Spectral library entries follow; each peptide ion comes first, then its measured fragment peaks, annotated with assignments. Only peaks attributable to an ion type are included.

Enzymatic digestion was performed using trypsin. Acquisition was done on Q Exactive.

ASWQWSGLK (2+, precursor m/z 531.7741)
BEGIN PEAKS
101.071,"7" "immonium Q"
129.103,"37" "y1-H2O"
130.087,"13" "y1-NH3"
147.113,"25" "y1"
159.077,"11" "b2"
159.092,"100" "immonium W"
246.124,"14" "internal SW-CO"
274.120,"9" "internal SW"
315.145,"7" "internal WQ"
317.219,"13" "y3"
404.251,"25" "y4"
590.331,"33" "y5"
700.382,"8" "y6-H2O"
701.365,"39" "y6-NH3"
718.390,"19" "y6"
904.463,"7" "y7"
END PEAKS
Confidence: almost certain, 99%

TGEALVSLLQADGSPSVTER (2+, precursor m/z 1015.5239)
BEGIN PEAKS
159.076,"16" "b2"
175.118,"34" "y1"
187.072,"7" "internal GE"
201.086,"10" "internal EA"
258.109,"13" "internal GEA"
288.119,"31" "b3"
341.143,"11" "b4-H2O"
359.156,"24" "b4"
405.206,"13" "y3"
444.242,"8" "a5"
472.241,"26" "b5"
688.369,"17" "y6"
832.412,"100" "y8"
947.445,"14" "y9"
1018.475,"59" "y10"
1146.554,"20" "y11"
1259.617,"18" "y12"
1260.611,"24" "y12 isotope"
1372.700,"13" "y13"
1459.731,"30" "y14"
END PEAKS
Confidence: almost certain, 99%

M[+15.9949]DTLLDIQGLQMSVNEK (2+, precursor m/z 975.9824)
BEGIN PEAKS
101.071,"13" "immonium Q"
129.102,"9" "y1-H2O"
130.087,"5" "y1-NH3"
147.112,"8" "y1"
199.071,"21" "b2-CH4SO"
215.140,"9" "internal TL"
244.092,"7" "internal NE"
263.070,"100" "b2"
276.155,"8" "y2"
299.172,"10" "internal IQG"
346.107,"43" "b3-H2O"
364.117,"58" "b3"
373.175,"9" "y3-NH3"
390.200,"27" "y3"
414.198,"7" "internal DIQG"
459.187,"13" "b4-H2O"
477.202,"8" "b4"
576.303,"16" "y5"
707.334,"21" "y6"
1005.500,"29" "y9"
END PEAKS
Confidence: almost certain, 99%